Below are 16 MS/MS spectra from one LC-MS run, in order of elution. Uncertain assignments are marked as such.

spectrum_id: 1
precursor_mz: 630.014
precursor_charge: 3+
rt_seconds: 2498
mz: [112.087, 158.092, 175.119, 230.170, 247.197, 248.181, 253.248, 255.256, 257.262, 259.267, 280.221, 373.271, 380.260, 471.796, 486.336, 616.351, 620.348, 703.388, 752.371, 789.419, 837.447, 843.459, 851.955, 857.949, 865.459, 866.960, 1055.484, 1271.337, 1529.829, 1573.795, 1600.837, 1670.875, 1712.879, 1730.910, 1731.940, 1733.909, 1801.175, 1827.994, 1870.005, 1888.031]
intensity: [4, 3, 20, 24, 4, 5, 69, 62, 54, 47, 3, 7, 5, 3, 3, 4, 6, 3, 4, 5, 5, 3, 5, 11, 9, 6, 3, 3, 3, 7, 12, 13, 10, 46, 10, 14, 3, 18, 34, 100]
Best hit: (tmt)-K(tmt)SVSSESGPFNLR plus a sodium ion in place of a proton (+21.982 Da), site not determined
Conf.: low, 40%
Not ruled out: anything else - low, 60%
Measured neutral mass: 1887.020 Da
Peak labels: immonium R-NH3 at 112.087, y_1-NH3 at 158.092, y_1 at 175.119, whole tag at 230.170, y_6 at 703.388, b_11 at 1600.837, p at 1888.031

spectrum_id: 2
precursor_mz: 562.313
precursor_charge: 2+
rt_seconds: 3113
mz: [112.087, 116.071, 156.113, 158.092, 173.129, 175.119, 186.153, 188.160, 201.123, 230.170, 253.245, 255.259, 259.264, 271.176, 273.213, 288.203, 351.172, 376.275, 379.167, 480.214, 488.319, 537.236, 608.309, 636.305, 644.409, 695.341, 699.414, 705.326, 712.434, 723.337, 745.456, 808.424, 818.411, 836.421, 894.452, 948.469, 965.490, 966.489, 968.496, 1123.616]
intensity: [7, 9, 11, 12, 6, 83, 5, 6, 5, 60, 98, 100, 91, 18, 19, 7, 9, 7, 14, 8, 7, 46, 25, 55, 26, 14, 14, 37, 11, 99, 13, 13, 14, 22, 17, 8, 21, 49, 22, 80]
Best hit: [+229.1629]-C[+45.9877]TRSLLR
Conf.: medium, 70%
Not ruled out: anything else - very low, 30%
Measured neutral mass: 1122.611 Da
Peak labels: immonium R-NH3 at 112.087, y_1-NH3 at 158.092, y_1 at 175.119, whole tag at 230.170, y_2-NH3 at 271.176, y_2 at 288.203, a_1 at 351.172, b_1 at 379.167, b_2 at 480.214, y_4 at 488.319, a_3 at 608.309, b_3 at 636.305, y_5 at 644.409, b_4-H2O at 705.326, b_4 at 723.337, y_6 at 745.456, b_5-H2O at 818.411, b_5 at 836.421, p at 1123.616

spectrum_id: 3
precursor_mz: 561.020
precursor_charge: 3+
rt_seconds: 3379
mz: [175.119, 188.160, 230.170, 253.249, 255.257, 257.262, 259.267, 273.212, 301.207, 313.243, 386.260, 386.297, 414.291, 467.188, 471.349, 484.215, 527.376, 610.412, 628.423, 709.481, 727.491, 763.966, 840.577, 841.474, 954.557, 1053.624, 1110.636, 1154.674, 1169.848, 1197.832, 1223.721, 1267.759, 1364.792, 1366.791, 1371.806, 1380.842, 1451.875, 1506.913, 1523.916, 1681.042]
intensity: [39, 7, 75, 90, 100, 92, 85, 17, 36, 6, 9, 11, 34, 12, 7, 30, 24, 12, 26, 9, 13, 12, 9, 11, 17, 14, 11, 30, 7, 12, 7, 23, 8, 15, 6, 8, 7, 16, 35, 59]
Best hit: (tmt)-AILTVLK(tmt)PN(-nh3)DR
Conf.: medium, 70%
Not ruled out: anything else - very low, 30%
Measured neutral mass: 1680.038 Da
Peak labels: y_1 at 175.119, whole tag at 230.170, a_1 at 273.212, b_1 at 301.207, a_2 at 386.297, b_2 at 414.291, y_4-NH3 at 467.188, y_4 at 484.215, b_3 at 527.376, b_4-H2O at 610.412, b_4 at 628.423, b_5-H2O at 709.481, b_5 at 727.491, b_6 at 840.577, y_5 at 841.474, y_6 at 954.557, y_7 at 1053.624, y_8 at 1154.674, b_7 at 1197.832, y_9 at 1267.759, y_10 at 1380.842, p at 1681.042

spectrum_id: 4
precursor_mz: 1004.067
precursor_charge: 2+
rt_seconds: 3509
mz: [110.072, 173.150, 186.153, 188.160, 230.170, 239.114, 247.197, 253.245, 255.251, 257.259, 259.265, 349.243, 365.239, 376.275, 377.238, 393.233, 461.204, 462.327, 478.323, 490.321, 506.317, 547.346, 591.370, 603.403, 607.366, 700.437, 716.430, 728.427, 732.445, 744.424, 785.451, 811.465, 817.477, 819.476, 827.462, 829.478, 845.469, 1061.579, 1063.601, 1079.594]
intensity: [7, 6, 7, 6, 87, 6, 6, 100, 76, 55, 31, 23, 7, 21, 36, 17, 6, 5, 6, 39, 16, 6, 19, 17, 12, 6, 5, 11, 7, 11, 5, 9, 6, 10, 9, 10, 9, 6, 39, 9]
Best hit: (tmt)-FITH(ox)TVPFSEINK(tmt)
Conf.: very low, 30%
Not ruled out: (tmt)-FITHTVP(ox)FSEINK(tmt) - very low, 10%; anything else - low, 60%
The site of the modification is ambiguous.
Measured neutral mass: 2006.119 Da
Peak labels under the best match: immonium H at 110.072, whole tag at 230.170, a_1 at 349.243, y_1 at 376.275, b_1 at 377.238, int PFSE at 461.204, a_2 at 462.327, b_2 at 490.321, b_3 at 591.370, y_3 at 603.403, a_4 at 716.430, y_4 at 732.445, b_4 at 744.424, a_5 at 817.477, y_5 at 819.476, b_5-H2O at 827.462, b_5 at 845.469, y_7 at 1063.601

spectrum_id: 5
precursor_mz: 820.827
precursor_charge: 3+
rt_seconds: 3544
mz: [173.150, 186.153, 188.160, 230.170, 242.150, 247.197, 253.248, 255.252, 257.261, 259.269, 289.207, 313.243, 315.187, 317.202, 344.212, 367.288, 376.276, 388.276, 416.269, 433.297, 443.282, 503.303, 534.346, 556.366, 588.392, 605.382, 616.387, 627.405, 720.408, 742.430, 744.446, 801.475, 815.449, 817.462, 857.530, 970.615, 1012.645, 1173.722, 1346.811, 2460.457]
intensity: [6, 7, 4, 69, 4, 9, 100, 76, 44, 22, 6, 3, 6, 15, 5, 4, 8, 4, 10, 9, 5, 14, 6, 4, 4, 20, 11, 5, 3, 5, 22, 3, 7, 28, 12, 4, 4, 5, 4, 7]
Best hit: (tmt)-SVSLQLISATK(tmt)PDATGK(tmt)G
Conf.: fairly high, 90%
Modifications: a TMT 6/10/11-plex tag on the N-terminus, a TMT 6/10/11-plex tag on K11 and a TMT 6/10/11-plex tag on K17
Elemental formula: C100[13C]12H193N24[15N]3O33
Theoretical neutral mass: 2459.4568 Da
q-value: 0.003
Measured neutral mass: 2459.459 Da
Order not fixed by the main ion series: S8-G16, K17-G18
Peak labels: whole tag at 230.170, a_1 at 289.207, b_1 at 317.202, a_2 at 388.276, b_2 at 416.269, y_2 at 433.297, b_3 at 503.303, a_4 at 588.392, b_4 at 616.387, b_5 at 744.446, b_6 at 857.530, b_7 at 970.615, p at 2460.457

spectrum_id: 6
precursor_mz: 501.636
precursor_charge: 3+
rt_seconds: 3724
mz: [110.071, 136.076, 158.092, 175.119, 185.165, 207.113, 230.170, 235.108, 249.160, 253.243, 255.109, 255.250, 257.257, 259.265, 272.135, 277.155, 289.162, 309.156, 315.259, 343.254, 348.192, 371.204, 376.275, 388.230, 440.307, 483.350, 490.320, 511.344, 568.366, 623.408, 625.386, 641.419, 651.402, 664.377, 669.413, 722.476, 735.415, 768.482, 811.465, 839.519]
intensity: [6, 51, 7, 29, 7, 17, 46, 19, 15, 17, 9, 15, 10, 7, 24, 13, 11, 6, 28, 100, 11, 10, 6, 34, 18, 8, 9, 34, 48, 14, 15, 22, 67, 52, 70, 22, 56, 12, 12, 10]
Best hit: (tmt)-LPAGTVAYLVNR
Conf.: medium, 75%
Not ruled out: anything else - very low, 25%
Measured neutral mass: 1501.886 Da
Peak labels: immonium Y at 136.076, y_1-NH3 at 158.092, y_1 at 175.119, int AY-CO at 207.113, whole tag at 230.170, int AY at 235.108, int YL-CO at 249.160, y_2-NH3 at 272.135, int YL at 277.155, y_2 at 289.162, a_1 at 315.259, b_1 at 343.254, int AYL at 348.192, y_3-NH3 at 371.204, y_3 at 388.230, b_2 at 440.307, a_3 at 483.350, b_3 at 511.344, b_4 at 568.366, a_5 at 641.419, b_5-H2O at 651.402, y_5 at 664.377, b_5 at 669.413, y_6 at 735.415, b_6 at 768.482, b_7 at 839.519

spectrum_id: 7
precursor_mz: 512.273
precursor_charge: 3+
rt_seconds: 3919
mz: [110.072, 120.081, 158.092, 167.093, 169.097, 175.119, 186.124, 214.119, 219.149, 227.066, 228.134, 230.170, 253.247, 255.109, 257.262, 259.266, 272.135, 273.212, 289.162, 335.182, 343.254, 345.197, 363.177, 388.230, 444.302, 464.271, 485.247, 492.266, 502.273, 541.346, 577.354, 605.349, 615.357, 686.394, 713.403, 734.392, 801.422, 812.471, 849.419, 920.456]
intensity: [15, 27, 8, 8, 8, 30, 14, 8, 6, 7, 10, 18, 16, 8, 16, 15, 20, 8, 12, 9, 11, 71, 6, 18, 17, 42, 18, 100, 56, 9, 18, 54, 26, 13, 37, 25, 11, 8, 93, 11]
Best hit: (tmt)-DFLEDALNVNR
Conf.: medium, 75%
Not ruled out: anything else - very low, 25%
Measured neutral mass: 1533.797 Da
Peak labels: immonium F at 120.081, y_1-NH3 at 158.092, y_1 at 175.119, int NV-CO at 186.124, int NV at 214.119, int LN at 228.134, whole tag at 230.170, y_2-NH3 at 272.135, y_2 at 289.162, b_1 at 345.197, y_3 at 388.230, a_2 at 464.271, y_4-NH3 at 485.247, b_2 at 492.266, y_4 at 502.273, a_3 at 577.354, b_3 at 605.349, y_5 at 615.357, y_6 at 686.394, b_4 at 734.392, y_7 at 801.422, b_5 at 849.419, b_6 at 920.456

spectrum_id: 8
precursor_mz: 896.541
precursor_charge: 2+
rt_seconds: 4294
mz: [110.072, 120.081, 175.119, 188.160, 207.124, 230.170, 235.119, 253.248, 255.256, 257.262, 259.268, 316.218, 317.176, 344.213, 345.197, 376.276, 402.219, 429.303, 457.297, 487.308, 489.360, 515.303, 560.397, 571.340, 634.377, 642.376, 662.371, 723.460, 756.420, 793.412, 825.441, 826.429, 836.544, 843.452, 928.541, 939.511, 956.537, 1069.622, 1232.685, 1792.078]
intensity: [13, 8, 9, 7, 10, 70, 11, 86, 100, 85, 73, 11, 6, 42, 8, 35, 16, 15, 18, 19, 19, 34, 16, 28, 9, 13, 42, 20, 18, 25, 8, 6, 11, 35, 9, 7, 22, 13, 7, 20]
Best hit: (tmt)-NLNANSIIYALK(tmt)
Conf.: high, 99%
Modifications: a TMT 6/10/11-plex tag on the N-terminus and a TMT 6/10/11-plex tag on K12
Elemental formula: C76[13C]8H140N18[15N]2O22
Theoretical neutral mass: 1791.0660 Da
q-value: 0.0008
Measured neutral mass: 1791.067 Da
Order not fixed by the main ion series: none
Peak labels: whole tag at 230.170, a_1 at 316.218, b_1 at 344.213, y_1 at 376.276, a_2 at 429.303, b_2 at 457.297, y_2 at 489.360, y_3 at 560.397, b_3 at 571.340, b_4 at 642.376, y_4 at 723.460, b_5 at 756.420, b_6-H2O at 825.441, b_6-NH3 at 826.429, y_5 at 836.544, b_6 at 843.452, a_7 at 928.541, b_7-NH3 at 939.511, b_7 at 956.537, b_8 at 1069.622, b_9 at 1232.685, p at 1792.078

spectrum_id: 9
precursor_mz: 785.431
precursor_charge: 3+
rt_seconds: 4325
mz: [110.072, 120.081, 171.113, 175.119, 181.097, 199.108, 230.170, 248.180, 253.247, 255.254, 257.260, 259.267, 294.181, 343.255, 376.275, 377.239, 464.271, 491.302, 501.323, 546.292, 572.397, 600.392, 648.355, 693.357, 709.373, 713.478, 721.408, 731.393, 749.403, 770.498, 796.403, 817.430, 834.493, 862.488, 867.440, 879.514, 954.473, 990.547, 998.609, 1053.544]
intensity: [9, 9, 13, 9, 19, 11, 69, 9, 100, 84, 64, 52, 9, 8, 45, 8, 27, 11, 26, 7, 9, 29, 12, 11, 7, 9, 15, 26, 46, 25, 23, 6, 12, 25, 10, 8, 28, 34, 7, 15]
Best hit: (tmt)-FSPSTLQPTIVSASW(diox)DK(tmt)
Conf.: fairly high, 90%
Modifications: a TMT 6/10/11-plex tag on the N-terminus, dioxidation on W15 and a TMT 6/10/11-plex tag on K17
Elemental formula: C101[13C]8H170N22[15N]2O33
Theoretical neutral mass: 2353.2571 Da
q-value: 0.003
From protein: Guanine nucleotide-binding protein subunit beta (KIW84_070133, A0A9D4VEV3)
Species: Pisum sativum
Measured neutral mass: 2353.271 Da
Order not fixed by the main ion series: P3-S4, P8-I10
Peak labels: immonium F at 120.081, whole tag at 230.170, y_1 at 376.275, b_1 at 377.239, b_2 at 464.271, y_2 at 491.302, b_4 at 648.355, y_3 at 709.373, a_5 at 721.408, b_5-H2O at 731.393, b_5 at 749.403, y_4 at 796.403, a_6 at 834.493, b_6 at 862.488, y_5 at 867.440, y_6 at 954.473, b_7 at 990.547, y_7 at 1053.544

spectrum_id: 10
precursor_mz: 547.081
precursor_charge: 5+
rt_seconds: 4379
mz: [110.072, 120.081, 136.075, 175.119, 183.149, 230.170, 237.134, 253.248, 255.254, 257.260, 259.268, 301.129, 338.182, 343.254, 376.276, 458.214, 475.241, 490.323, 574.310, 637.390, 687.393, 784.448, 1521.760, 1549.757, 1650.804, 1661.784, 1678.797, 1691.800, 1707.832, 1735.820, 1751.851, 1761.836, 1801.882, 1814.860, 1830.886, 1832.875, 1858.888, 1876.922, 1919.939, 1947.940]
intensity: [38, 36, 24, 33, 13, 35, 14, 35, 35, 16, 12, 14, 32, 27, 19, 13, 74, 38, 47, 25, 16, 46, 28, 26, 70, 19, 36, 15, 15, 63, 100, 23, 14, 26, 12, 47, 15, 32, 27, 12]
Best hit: (tmt)-IFFANQTYLPSETPAPLVHYR plus a calcium ion in place of two protons (+37.947 Da), site not determined
Conf.: fairly high, 90%
Measured neutral mass: 2730.369 Da
Peak labels: immonium H at 110.072, immonium F at 120.081, immonium Y at 136.075, y_1 at 175.119, whole tag at 230.170, int VH at 237.134, int HY at 301.129, y_2 at 338.182, b_1 at 343.254, y_3-NH3 at 458.214, y_3 at 475.241, b_2 at 490.323, y_4 at 574.310, b_3 at 637.390, y_5 at 687.393, y_6 at 784.448, a_12 at 1650.804, b_12-NH3 at 1661.784, b_12 at 1678.797, b_13-H2O at 1761.836, b_14-H2O at 1858.888, a_15 at 1919.939, b_15 at 1947.940

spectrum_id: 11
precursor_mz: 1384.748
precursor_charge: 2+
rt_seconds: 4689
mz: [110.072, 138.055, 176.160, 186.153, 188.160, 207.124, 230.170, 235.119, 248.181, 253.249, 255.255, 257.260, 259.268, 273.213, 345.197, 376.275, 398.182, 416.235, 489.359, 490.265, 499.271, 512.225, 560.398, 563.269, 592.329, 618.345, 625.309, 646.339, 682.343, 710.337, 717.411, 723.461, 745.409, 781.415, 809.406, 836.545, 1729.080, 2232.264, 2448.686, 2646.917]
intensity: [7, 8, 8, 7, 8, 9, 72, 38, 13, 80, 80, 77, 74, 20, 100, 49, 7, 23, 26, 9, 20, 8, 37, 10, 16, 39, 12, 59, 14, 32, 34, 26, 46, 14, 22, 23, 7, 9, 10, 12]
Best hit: (tmt)-N(deam)AM(ox)FVPHYNLNANSIIYALK(tmt)
Conf.: high, 99%
Modifications: a TMT 6/10/11-plex tag on the N-terminus, deamidation on N1, oxidation on M3 and a TMT 6/10/11-plex tag on K20
Elemental formula: C122[13C]8H200N28[15N]2O34S
Theoretical neutral mass: 2767.4773 Da
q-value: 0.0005
Measured neutral mass: 2767.481 Da
Order not fixed by the main ion series: P6-I15
Peak labels: immonium H at 110.072, whole tag at 230.170, b_1 at 345.197, y_1 at 376.275, int PHY at 398.182, b_2 at 416.235, y_2 at 489.359, b_3-CH4SO at 499.271, int PHYN at 512.225, y_3 at 560.398, b_3 at 563.269, int PHYNL at 625.309, b_4-CH4SO at 646.339, a_4 at 682.343, b_4 at 710.337, y_4 at 723.461, b_5-CH4SO at 745.409, a_5 at 781.415, b_5 at 809.406, y_5 at 836.545

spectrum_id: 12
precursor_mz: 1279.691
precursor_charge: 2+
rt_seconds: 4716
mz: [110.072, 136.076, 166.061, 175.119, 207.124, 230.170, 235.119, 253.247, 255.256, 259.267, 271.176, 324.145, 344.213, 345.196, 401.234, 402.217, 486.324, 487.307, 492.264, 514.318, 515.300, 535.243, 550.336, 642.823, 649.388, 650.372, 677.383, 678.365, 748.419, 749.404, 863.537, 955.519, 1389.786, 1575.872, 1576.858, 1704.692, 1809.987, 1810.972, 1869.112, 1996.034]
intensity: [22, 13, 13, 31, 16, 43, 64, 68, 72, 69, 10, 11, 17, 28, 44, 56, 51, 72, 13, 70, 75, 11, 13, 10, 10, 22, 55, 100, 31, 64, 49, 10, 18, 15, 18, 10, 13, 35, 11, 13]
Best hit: (tmt)-N(deam)GIYAPHWNINANSLLYVIR
Conf.: low, 60%
Not ruled out: anything else - low, 40%
Measured neutral mass: 2557.367 Da
Peak labels: immonium H at 110.072, immonium Y at 136.076, y_1 at 175.119, int PH-CO at 207.124, whole tag at 230.170, int PH at 235.119, y_2-NH3 at 271.176, int HW at 324.145, b_1 at 345.196, b_2 at 402.217, a_3 at 487.307, b_3 at 515.300, int PHWN at 535.243, y_4 at 550.336, a_4 at 650.372, b_4 at 678.365, b_5 at 749.404, y_7 at 863.537, y_12 at 1389.786, y_13 at 1575.872, y_15 at 1809.987

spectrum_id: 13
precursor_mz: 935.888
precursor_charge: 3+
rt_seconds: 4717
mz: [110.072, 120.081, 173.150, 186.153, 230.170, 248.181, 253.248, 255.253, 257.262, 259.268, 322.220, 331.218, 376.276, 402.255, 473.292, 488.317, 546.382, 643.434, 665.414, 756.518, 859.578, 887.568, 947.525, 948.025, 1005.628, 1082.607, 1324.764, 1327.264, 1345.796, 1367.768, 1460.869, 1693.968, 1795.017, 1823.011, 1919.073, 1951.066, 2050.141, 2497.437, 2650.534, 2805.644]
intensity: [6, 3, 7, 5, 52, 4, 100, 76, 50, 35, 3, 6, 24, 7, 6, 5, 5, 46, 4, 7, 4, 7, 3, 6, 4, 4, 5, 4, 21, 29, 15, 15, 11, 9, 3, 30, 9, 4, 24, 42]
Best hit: (tmt)-TAAGK(tmt)PFVDVLNEAGVLPGIK(tmt) with a sodium ion in place of a proton (+21.982 Da); the site is not settled
Conf.: fairly high, 90%
Measured neutral mass: 2804.642 Da
Peak labels: immonium F at 120.081, whole tag at 230.170, y_4^2+ at 322.220, b_1 at 331.218, y_1 at 376.276, b_2 at 402.255, b_3 at 473.292, y_3 at 546.382, y_4 at 643.434, y_5 at 756.518, a_5 at 859.578, b_5 at 887.568, b_14^2+ at 947.525, b_14^2+ isotope at 948.025, b_9 at 1345.796, y_12 at 1460.869, a_13 at 1795.017, b_13 at 1823.011, y_16 at 1919.073, b_15 at 1951.066, b_16 at 2050.141, p at 2805.644

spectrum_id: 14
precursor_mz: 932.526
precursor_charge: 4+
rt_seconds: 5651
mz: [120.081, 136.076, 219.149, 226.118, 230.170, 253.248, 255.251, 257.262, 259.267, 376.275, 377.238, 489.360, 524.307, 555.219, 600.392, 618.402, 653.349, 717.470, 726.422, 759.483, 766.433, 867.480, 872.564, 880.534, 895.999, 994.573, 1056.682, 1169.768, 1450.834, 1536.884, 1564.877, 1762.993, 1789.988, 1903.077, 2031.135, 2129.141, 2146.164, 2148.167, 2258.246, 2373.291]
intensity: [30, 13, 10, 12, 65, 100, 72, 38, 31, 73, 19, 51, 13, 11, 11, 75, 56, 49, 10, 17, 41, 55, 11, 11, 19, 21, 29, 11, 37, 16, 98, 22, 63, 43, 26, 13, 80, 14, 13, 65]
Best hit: (tmt)-FFEITPEK(tmt)NPQLQDLDIFVNYVEIK(tmt)
Conf.: medium, 75%
Not ruled out: anything else - very low, 25%
Measured neutral mass: 3726.075 Da
Peak labels: immonium F at 120.081, immonium Y at 136.076, int PQ at 226.118, whole tag at 230.170, y_1 at 376.275, b_1 at 377.238, y_2 at 489.360, b_2 at 524.307, y_3-H2O at 600.392, y_3 at 618.402, b_3 at 653.349, y_4 at 717.470, b_4 at 766.433, b_5 at 867.480, y_5 at 880.534, y_6 at 994.573, b_8 at 1450.834, a_9 at 1536.884, b_9 at 1564.877, b_11 at 1789.988, b_12 at 1903.077, b_13 at 2031.135, b_14-NH3 at 2129.141, b_14 at 2146.164

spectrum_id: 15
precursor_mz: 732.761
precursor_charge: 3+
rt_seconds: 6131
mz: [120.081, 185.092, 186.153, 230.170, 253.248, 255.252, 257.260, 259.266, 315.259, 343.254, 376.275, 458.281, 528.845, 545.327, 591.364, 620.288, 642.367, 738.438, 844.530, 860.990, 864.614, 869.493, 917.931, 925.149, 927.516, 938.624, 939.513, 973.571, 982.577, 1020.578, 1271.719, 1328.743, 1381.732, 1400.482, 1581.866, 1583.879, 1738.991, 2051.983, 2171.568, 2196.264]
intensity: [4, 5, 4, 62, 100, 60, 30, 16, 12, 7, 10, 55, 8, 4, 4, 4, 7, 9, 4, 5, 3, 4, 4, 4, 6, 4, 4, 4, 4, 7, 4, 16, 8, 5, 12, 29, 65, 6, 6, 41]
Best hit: (tmt)-IDPSILGGLVLEFSQK(tmt) with a sodium ion in place of a proton (+21.982 Da); the site is not settled
Conf.: fairly high, 90%
From protein: ATP synthase subunit O, mitochondrial (KIW84_055786, A0A9D5AKD5)
Species: Pisum sativum
Measured neutral mass: 2195.261 Da
Peak labels: immonium F at 120.081, whole tag at 230.170, a_1 at 315.259, b_1 at 343.254, y_1 at 376.275, b_2 at 458.281, y_3 at 591.364, b_4 at 642.367, y_4 at 738.438, y_14-H2O^2+ at 860.990, y_15^2+ at 927.516, b_8 at 982.577, y_9 at 1271.719, y_10 at 1328.743, y_14 at 1738.991, p at 2196.264

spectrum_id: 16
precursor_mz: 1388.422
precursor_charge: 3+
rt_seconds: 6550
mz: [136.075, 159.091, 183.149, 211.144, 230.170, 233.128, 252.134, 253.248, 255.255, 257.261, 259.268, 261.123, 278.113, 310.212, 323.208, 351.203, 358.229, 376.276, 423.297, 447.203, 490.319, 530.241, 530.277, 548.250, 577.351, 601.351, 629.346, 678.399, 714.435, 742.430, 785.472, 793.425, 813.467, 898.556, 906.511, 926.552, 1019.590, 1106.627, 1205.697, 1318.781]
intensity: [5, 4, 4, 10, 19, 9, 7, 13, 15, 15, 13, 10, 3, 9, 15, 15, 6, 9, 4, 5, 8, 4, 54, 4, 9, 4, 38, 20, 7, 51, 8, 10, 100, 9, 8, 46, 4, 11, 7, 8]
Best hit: (tmt)-QGDVIAIPPGVPYWTYNYGNTPLVIVSLLDTSNK(tmt)
Conf.: low, 40%
Not ruled out: anything else - low, 60%
Measured neutral mass: 4162.244 Da
Peak labels: immonium Y at 136.075, immonium W at 159.091, int IP-CO at 183.149, int IP at 211.144, whole tag at 230.170, int PY-CO at 233.128, int PPG at 252.134, int PY at 261.123, int YN at 278.113, int PLV at 310.212, int PPGV at 351.203, b_1 at 358.229, y_1 at 376.276, int PLVI at 423.297, int PYW at 447.203, y_2 at 490.319, b_3 at 530.277, int PYWT at 548.250, y_3 at 577.351, a_4 at 601.351, b_4 at 629.346, y_4 at 678.399, a_5 at 714.435, b_5 at 742.430, a_6 at 785.472, y_5 at 793.425, b_6 at 813.467, a_7 at 898.556, y_6 at 906.511, b_7 at 926.552, y_7 at 1019.590, y_8 at 1106.627, y_9 at 1205.697, y_10 at 1318.781

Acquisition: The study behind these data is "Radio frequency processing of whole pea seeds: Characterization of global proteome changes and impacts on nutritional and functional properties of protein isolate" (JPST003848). This one is from Lathyrus oleraceus subsp. oleraceus. Protein isolate from pea seeds, TMT labelling, fractionation into 8 fractions per plex, LC-MS/MS on Q Exactive. Conditions of this sample: material: seed protein isolate. The sample was digested using trypsin. Acquisition instrument: Q Exactive.